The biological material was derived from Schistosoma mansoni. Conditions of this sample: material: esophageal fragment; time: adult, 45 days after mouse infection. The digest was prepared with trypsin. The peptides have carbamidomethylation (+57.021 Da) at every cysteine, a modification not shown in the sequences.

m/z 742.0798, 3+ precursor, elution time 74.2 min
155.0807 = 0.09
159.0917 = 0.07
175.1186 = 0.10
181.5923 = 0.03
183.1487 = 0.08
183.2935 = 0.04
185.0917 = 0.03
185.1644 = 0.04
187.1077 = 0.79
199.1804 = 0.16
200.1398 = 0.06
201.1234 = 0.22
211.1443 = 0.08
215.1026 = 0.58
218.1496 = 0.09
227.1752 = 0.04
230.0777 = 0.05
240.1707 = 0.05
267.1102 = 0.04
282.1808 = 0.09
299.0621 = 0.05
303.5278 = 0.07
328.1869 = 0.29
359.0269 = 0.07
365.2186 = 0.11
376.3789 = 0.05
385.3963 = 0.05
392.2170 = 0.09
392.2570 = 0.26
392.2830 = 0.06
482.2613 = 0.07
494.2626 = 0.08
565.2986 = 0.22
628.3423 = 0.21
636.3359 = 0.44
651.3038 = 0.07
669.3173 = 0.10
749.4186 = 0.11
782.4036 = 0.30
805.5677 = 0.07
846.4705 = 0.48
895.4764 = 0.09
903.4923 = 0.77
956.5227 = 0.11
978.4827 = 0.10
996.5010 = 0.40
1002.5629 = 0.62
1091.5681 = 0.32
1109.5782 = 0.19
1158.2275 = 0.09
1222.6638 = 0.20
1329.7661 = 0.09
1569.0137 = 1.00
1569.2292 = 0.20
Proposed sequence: DVLLSTEHTLIVGPLAAEFAK
Est. probability: 99%
Molecular formula: C102H166N24O31; Calculated mass: 2223.2151 Da; Error: +1.1 ppm; Share of listed intensity explained: 67%; Source protein: Family T2 unassigned peptidase (T02 family) (G4V9Q9); Location: 123-143; Organism: Schistosoma mansoni
Ion assignments: int. GP = 155.0807, int. PL-CO = 183.1487, a2 = 187.1077, int. LL-CO = 199.1804, y2-H2O = 200.1398, y2-NH3 = 201.1234, int. PL = 211.1443, b2 = 215.1026, y2 = 218.1496, int. LL = 227.1752, int. EH = 267.1102, int. PLA = 282.1808, b3 = 328.1869, y3 = 365.2186, int. PLAAE = 482.2613, y4 = 494.2626, y5 = 565.2986, y6 = 636.3359, y7 = 749.4186, y8 = 846.4705, y9 = 903.4923, b9-H2O = 978.4827, b9 = 996.5010, y10 = 1002.5629, b10-H2O = 1091.5681, b10 = 1109.5782, b11 = 1222.6638, y13 = 1329.7661